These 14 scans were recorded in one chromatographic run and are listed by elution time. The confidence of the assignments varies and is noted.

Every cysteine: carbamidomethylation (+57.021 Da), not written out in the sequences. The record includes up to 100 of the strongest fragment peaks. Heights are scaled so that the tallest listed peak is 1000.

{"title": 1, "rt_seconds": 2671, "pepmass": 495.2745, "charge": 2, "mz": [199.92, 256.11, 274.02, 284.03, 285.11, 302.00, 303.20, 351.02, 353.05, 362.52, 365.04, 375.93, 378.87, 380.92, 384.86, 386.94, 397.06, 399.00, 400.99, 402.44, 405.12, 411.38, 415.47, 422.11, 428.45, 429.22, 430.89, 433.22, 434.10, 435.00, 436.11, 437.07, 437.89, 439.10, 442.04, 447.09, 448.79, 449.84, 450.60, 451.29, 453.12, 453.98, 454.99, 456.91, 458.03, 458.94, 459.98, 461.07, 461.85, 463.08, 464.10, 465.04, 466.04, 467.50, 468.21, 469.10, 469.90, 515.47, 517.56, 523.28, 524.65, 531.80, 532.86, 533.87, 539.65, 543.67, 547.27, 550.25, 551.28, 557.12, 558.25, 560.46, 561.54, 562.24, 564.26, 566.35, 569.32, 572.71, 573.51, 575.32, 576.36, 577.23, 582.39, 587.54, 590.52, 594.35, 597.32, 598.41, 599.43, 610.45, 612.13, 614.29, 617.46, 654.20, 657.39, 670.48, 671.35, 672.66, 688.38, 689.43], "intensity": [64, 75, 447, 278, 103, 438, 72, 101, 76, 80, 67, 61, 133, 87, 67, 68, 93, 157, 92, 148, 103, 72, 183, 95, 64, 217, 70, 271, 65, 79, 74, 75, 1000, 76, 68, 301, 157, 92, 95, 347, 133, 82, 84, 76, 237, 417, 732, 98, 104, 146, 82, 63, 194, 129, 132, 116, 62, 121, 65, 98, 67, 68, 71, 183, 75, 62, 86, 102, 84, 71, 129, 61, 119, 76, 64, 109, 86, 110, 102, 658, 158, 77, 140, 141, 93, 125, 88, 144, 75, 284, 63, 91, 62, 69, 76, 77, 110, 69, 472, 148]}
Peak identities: y4 (447.09), y5 +K (575.32), y6 +I (688.38), y7++ +W (437.89), b2 +DW (302.00), b5 +IKK (671.35), y6-H2O (670.48), b2-H2O (284.03), b3-H2O (397.06), a2 (274.02), y5 isotope (576.36), y6 isotope (689.43)
Possible identities:
* DWIKKTQA (98%)
Mass error: +0.3 ppm | Order taken from the database: T6-A8

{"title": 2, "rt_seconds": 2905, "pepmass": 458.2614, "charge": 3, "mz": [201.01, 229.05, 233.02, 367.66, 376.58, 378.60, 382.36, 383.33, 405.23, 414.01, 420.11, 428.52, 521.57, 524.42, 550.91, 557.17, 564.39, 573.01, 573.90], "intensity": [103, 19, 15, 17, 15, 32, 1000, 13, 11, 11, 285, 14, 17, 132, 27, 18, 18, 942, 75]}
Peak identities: y7++ (378.60), y9++ +YK (524.42), y10++ +P (573.01), y10+++ (382.36), y11+++ +L (420.11), a2 (201.01)
Possible identities:
* DLPYKVTPRRAG (85%)
Mass error: +0.1 ppm | Order taken from the database: Y4-K5, V6-G12

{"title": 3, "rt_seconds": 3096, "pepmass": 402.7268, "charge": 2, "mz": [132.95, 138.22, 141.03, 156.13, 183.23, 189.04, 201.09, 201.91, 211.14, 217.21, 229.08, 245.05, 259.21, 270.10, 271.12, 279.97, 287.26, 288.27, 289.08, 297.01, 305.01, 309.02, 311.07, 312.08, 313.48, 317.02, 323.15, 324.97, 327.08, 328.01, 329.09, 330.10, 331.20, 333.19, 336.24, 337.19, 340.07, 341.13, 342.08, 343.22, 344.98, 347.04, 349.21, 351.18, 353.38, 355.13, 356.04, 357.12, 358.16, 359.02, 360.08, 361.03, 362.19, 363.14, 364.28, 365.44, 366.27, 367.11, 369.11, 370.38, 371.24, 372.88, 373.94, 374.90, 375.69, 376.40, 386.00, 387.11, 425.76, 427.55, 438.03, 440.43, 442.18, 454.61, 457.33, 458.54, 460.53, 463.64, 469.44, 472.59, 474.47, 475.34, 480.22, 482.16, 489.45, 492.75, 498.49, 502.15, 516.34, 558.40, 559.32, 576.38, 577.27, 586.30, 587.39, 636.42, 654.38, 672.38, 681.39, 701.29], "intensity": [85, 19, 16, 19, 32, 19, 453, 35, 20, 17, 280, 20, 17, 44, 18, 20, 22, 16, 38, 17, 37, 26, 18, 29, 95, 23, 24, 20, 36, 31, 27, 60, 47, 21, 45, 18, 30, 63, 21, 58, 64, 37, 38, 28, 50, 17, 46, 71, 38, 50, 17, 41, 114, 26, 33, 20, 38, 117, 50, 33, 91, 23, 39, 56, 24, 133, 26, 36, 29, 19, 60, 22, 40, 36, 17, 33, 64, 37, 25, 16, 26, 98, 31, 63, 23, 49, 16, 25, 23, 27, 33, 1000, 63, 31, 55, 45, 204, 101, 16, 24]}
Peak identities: y1 +N (132.95), y4 +KTL (475.34), y5 +T (576.38), b2 +DL (229.08), b6 (672.38), b2-H2O (211.14), b6-H2O (654.38), a2 (201.09), y5 isotope (577.27)
Possible identities:
* DLTKTLN (85%)
Mass error: +0.2 ppm | Order taken from the database: D1-L2, K4-L6

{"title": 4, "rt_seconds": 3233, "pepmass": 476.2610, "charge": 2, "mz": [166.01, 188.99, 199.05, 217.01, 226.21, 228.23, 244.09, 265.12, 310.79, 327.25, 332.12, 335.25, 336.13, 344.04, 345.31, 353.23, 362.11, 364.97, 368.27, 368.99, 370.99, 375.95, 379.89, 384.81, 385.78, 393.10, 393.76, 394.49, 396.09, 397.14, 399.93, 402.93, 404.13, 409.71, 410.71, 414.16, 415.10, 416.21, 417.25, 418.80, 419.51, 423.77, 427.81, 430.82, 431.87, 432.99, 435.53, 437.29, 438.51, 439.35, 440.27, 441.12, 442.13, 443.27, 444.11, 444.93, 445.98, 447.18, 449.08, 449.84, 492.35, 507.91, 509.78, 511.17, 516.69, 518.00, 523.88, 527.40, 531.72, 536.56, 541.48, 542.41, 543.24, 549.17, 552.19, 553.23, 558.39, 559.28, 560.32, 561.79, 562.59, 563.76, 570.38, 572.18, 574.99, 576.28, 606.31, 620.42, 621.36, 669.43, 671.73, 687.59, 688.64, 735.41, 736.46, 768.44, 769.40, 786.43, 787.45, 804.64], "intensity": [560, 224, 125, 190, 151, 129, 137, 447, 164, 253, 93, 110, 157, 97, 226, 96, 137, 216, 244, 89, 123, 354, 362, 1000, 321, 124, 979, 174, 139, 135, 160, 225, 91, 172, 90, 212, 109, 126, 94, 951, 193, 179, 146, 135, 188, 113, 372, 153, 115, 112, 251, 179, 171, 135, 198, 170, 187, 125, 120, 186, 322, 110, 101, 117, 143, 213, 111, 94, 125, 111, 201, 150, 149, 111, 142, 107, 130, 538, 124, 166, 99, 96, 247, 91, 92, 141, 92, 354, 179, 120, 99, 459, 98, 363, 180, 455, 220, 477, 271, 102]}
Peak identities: y1 +F (166.01), y2 +V (265.12), y4 +VK (492.35), y5 +K (620.42), y6 +D (735.41), y7++ +T (418.80), b2 +DT (217.01), b3 +D (332.12), b5 +KV (559.28), b7 +KV (786.43), b7++ (393.76), b2-H2O (199.05), b7-H2O (768.44), a2 (188.99), b5 isotope (560.32), y5 isotope (621.36), y6 isotope (736.46), b7 isotope (787.45)
Possible identities:
* DTDKVKVF (90%)
Mass error: +0.2 ppm | Order taken from the database: none

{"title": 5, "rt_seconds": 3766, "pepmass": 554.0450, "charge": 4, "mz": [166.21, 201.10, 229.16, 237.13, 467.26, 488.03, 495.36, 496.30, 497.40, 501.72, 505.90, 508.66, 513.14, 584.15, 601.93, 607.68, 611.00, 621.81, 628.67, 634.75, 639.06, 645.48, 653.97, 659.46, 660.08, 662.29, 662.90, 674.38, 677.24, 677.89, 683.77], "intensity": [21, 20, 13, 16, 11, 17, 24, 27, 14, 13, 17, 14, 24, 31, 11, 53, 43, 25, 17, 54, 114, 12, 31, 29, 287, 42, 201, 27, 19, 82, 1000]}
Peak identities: y1 +F (166.21), y17+++ (639.06), b18+++ (660.08), b19+++ +A (683.77), a2 (201.10)
Possible identities:
* DLAPRPLGRQHSKSQSAFAF (90%)
Mass error: +0.3 ppm | Order taken from the database: D1-A3, P4-F18

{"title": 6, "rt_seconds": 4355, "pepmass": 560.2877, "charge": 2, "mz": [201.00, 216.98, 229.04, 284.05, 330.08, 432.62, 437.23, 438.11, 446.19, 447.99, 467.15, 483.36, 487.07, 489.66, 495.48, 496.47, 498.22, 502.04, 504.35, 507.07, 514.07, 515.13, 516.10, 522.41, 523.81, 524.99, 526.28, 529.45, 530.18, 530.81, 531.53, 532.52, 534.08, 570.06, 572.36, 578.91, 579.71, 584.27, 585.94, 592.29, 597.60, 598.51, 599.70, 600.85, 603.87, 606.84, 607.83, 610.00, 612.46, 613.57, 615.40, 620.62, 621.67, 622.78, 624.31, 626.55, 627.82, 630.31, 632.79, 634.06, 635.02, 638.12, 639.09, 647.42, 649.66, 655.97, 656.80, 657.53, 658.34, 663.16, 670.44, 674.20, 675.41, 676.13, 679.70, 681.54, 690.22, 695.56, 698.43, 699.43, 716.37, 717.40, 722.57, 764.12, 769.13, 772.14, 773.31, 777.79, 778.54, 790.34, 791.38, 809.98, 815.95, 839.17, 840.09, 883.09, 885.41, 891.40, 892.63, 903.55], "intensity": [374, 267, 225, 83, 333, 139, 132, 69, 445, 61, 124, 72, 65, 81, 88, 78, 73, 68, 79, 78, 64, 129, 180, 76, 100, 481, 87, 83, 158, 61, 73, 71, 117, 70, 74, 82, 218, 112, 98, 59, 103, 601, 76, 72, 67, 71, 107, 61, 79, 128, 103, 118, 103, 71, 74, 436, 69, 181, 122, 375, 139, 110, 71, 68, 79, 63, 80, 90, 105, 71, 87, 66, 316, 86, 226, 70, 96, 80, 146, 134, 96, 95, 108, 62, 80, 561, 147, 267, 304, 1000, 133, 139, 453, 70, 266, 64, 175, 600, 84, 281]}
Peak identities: none
Possible identities: unidentified

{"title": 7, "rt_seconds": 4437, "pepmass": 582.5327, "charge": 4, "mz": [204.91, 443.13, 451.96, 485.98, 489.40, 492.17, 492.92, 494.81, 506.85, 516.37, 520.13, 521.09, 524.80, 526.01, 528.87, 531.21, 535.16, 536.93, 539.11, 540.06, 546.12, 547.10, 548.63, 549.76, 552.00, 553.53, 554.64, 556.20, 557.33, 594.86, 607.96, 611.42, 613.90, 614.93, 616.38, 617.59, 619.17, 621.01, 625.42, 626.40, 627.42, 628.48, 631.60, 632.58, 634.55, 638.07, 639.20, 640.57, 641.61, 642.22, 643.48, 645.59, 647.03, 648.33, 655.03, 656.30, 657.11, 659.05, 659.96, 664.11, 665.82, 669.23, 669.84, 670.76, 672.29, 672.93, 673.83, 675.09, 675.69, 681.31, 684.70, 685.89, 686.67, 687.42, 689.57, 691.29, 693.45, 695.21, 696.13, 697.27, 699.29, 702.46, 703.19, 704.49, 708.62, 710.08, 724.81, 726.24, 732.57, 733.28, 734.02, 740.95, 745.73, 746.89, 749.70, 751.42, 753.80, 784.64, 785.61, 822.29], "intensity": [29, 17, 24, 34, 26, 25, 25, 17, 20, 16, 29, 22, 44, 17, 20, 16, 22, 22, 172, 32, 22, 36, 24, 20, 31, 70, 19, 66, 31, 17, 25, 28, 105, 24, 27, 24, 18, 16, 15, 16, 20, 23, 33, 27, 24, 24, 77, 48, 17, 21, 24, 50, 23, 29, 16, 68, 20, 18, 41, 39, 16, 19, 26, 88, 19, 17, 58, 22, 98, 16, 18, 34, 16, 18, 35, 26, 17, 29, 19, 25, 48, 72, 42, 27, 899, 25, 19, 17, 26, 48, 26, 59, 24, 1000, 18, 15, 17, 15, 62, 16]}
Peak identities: b14+++ (613.90), b16+++ +QG (675.69), b17+++ +V (708.62), b18+++ +D (746.89)
Possible identities:
* DDFRIKFEM(ox)EQNLRQGVDA (85%)
Mass error: +0.2 ppm | Order taken from the database: D1-R14, Q15-G16

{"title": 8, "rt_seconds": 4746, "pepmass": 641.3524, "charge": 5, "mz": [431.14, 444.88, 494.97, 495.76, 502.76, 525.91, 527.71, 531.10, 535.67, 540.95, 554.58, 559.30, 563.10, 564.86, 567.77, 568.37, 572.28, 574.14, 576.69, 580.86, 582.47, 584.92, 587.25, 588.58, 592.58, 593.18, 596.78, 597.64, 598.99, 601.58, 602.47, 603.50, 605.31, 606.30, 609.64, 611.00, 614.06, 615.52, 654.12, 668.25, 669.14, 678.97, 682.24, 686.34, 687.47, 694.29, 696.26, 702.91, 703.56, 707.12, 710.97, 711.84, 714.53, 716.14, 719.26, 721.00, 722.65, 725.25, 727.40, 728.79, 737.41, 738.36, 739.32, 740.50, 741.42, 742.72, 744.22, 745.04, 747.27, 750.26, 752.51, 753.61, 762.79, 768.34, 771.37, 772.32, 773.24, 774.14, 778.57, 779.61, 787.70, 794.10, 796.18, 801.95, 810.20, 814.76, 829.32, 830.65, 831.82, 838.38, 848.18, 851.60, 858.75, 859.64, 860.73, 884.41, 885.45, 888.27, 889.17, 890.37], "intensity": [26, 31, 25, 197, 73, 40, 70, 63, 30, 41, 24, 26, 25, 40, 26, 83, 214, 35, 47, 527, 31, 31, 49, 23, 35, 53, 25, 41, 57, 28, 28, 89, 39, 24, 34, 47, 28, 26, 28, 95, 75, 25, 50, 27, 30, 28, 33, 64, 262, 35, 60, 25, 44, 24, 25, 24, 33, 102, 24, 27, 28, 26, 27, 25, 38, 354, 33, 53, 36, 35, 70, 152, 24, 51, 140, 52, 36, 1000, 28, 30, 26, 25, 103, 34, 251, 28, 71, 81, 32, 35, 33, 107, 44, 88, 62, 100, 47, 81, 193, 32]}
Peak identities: none
Possible identities: unknown

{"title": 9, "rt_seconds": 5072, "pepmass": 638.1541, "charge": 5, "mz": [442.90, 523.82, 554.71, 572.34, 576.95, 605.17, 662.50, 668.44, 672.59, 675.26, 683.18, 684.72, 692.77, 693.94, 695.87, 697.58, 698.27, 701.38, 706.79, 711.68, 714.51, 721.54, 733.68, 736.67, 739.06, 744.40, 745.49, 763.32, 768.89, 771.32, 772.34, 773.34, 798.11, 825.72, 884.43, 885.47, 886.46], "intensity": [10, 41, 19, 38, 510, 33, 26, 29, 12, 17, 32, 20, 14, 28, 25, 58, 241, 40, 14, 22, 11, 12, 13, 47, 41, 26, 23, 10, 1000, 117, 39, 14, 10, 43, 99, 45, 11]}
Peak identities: none
Possible identities: no peptide assigned

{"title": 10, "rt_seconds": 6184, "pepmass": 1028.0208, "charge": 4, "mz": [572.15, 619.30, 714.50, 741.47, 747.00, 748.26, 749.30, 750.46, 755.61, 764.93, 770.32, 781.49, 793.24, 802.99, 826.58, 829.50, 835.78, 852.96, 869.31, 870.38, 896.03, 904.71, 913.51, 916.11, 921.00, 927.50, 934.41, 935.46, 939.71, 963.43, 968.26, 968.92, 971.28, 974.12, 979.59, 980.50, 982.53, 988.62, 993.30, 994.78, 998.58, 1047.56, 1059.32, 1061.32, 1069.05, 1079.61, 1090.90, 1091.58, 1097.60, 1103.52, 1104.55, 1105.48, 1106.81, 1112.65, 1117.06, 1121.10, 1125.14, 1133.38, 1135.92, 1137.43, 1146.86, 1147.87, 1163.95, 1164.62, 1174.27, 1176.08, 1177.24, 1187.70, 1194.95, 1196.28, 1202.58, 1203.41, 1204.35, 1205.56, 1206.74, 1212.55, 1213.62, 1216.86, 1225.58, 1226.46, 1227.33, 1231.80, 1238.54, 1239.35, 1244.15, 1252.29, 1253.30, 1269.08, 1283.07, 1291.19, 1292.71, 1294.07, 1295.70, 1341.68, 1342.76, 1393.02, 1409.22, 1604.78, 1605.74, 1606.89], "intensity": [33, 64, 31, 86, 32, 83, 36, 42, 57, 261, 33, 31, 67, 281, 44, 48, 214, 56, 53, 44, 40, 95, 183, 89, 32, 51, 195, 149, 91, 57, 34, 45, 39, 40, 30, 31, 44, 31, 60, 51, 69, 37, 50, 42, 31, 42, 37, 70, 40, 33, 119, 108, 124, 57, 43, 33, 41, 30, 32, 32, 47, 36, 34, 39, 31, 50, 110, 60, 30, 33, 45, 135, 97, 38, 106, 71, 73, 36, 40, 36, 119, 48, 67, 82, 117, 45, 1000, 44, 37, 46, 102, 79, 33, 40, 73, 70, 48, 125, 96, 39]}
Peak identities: none
Possible identities: unknown

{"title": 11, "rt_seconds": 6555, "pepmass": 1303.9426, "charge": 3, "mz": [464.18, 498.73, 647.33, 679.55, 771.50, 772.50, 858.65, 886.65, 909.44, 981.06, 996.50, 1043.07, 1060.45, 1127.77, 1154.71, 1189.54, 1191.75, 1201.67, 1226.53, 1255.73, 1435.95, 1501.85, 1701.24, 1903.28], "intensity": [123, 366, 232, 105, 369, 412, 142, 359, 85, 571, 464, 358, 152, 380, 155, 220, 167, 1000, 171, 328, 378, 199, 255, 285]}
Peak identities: none
Possible identities: unidentified

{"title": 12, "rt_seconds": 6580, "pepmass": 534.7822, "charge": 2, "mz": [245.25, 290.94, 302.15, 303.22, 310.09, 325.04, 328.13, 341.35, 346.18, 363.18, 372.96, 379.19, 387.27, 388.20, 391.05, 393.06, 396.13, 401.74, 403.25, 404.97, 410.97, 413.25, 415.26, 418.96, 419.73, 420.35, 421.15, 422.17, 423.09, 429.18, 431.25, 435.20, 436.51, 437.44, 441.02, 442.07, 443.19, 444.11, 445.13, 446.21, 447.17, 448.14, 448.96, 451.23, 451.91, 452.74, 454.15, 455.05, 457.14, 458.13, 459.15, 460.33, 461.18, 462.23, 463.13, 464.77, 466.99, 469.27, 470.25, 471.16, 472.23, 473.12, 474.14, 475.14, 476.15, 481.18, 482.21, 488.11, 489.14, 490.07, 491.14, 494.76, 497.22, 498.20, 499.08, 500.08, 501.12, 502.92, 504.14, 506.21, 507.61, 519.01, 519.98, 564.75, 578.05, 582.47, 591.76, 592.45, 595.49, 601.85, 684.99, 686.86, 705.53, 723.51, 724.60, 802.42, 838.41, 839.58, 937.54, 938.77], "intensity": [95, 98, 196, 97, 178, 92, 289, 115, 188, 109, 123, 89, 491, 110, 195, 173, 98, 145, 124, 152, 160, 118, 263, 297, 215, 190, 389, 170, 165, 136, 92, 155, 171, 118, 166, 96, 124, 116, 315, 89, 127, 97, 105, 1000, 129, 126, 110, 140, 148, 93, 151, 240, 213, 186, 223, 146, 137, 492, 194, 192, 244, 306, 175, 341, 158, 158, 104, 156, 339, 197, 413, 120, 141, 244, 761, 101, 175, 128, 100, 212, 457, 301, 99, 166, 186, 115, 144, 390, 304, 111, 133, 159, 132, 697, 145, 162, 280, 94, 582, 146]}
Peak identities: y3 +AVI (302.15), y7 (723.51), b3 +(ac)-SSE (346.18), b4 +P (443.19), b8 (838.41), b9 +V (937.54), b3-H2O (328.13), a4 (415.26), y7 isotope (724.60), b8 isotope (839.58)
Possible identities:
* (ac)-SSEPVPQAVI (80%)

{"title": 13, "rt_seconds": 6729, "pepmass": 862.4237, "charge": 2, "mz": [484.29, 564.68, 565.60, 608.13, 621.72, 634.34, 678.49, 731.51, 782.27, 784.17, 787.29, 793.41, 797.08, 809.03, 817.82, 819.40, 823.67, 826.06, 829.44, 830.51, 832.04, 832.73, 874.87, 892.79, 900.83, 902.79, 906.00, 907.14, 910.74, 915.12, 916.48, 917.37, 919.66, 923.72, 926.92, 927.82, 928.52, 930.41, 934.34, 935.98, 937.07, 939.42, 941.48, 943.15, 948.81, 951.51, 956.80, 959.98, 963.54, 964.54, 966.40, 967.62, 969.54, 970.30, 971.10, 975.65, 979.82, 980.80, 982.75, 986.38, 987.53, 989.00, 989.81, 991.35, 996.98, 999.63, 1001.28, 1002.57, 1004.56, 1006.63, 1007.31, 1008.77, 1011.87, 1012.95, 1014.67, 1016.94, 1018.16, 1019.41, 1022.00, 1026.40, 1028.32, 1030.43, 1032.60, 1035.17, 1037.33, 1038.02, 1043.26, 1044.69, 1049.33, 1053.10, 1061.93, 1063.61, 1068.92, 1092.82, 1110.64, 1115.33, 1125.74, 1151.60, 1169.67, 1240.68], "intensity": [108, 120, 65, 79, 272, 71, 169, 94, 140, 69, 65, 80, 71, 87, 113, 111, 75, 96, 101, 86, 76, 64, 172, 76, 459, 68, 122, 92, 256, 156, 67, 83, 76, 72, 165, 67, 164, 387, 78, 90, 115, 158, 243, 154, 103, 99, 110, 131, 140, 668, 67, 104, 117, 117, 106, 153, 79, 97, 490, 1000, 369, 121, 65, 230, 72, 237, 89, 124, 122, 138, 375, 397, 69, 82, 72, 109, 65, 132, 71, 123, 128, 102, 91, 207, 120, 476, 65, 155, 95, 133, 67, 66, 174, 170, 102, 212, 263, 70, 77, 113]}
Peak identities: none
Possible identities: unidentified

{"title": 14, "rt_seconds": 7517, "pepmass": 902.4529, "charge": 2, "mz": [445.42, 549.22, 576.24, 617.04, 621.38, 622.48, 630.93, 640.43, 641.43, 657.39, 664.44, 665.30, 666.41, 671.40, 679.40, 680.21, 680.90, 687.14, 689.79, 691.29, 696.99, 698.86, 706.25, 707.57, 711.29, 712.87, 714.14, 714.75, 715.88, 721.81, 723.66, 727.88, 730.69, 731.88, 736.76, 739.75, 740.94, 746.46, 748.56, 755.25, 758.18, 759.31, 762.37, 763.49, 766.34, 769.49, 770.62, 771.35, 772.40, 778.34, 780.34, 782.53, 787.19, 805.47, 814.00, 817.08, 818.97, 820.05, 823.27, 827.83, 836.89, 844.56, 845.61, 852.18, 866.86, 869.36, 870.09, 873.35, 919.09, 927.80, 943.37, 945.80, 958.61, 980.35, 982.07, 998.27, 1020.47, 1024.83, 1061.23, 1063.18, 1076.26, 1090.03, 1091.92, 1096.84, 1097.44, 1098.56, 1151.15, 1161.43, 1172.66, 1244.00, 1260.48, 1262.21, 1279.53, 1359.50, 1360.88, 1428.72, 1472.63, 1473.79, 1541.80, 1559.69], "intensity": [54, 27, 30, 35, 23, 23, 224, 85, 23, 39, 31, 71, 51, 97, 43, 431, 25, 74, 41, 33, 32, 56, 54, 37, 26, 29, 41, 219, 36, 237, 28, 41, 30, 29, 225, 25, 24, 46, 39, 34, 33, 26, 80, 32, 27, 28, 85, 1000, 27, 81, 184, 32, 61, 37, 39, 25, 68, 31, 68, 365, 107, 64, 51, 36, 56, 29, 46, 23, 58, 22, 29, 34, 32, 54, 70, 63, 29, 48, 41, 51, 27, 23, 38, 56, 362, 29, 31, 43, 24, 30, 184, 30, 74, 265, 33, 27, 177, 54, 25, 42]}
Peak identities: b6 (711.29), b8 +AS (869.36), b9 +E (998.27), b10 +V (1097.44), b11 +Y (1260.48), b11++ (630.93), b12 +V (1359.50), b13 +L (1472.63), b13++ (736.76), b14 +S (1559.69), b14++ (780.34), b15++ +L (836.89), b9-H2O (980.35), b14-H2O++ (771.35), b15-H2O++ (827.83), y12-H2O++ or b12-H2O++ (671.40), b12++ or y12++ (680.21), b10 isotope (1098.56), b13 isotope (1473.79)
Possible identities:
* DSLEHEASEVYVLSLL (98%)
Mass error: -1.4 ppm | Order taken from the database: D1-E6, A7-S8

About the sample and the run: The sample was taken from Schizosaccharomyces pombe OY26. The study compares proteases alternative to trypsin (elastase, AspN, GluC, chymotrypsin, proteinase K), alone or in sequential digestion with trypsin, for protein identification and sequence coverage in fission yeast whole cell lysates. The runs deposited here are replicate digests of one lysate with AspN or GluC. Sample details: strain: oy26; material: whole cell lysate; extract: in-gel digest with AspN. Cleavage enzyme: Asp-N. Instrument used: LTQ Orbitrap Elite. Fragmentation used: CID. Expect fragment mass errors of up to 0.5 m/z.